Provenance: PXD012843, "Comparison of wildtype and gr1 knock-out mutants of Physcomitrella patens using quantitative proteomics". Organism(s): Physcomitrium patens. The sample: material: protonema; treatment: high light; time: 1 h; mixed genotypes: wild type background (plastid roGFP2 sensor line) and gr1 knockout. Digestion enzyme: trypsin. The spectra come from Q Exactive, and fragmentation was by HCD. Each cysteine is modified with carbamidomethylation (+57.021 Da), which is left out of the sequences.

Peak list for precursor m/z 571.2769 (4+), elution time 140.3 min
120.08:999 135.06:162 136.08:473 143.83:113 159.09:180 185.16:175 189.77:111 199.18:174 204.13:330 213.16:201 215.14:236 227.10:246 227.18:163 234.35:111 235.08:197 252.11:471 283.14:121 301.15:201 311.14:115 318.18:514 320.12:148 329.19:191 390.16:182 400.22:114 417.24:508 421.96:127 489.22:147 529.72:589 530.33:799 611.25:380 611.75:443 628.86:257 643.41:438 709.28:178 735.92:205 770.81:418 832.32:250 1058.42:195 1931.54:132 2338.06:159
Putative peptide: NHPHWCPEYFGDVILVNGK
How sure: 0.99
Runners-up: n/a
Modifications: only the fixed ones | Chemical formula: C105H148N28O28S | Calculated monoisotopic mass: 2281.0739 Da | Precursor error: +2.0 ppm | Share of listed intensity explained: 81% | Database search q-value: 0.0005 | Neutral mass: 2281.078 Da | Residues the ladder does not order: N1-H2, P3-C6, P7-E8, F10-D12, G18-K19
Explained peaks:
120.08 999 imm(F)
135.06 162 none
136.08 473 imm(Y)
143.83 113 none
159.09 180 imm(W)
185.16 175 int(VI-CO)
189.77 111 none
199.18 174 int(IL-CO)
204.13 330 y_2
213.16 201 int(VI)
215.14 236 none
227.10 246 int(PE)
227.18 163 int(IL)
234.35 111 none
235.08 197 b_2-NH3
252.11 471 b_2
283.14 121 none
301.15 201 y_3-NH3
311.14 115 int(YF)
318.18 514 y_3
320.12 148 int(FGD)
329.19 191 none
390.16 182 int(PEY)
400.22 114 y_4-NH3
417.24 508 y_4
421.96 127 none
489.22 147 none
529.72 589 b_8^2
530.33 799 y_5
611.25 380 b_9^2
611.75 443 b_9^2 13C
628.86 257 none
643.41 438 y_6
709.28 178 int(PEYFGD)
735.92 205 none
770.81 418 b_12^2
832.32 250 b_6
1058.42 195 b_8
1931.54 132 none
2338.06 159 none